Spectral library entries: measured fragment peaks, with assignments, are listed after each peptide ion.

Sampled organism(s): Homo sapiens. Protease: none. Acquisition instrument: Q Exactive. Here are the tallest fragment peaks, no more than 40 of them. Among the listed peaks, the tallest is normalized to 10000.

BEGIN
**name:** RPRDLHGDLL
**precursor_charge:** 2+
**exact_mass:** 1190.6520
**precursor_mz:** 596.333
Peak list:
525.29 | 331 b4
667.38 | 286 y6
775.43 | 131 b6
888.43 | 191
930.45 | 688 b8-NH3
938.51 | 103 y8
947.48 | 2600 b8
1015.53 | 189
1035.56 | 192 y9
1043.52 | 183
1060.56 | 414 b9
1063.64 | 204
1078.57 | 756
1127.64 | 654
1132.61 | 388
1149.64 | 126
1156.63 | 101
1173.64 | 1138
1191.66 | 10000 precursor
END
Confidence: 99%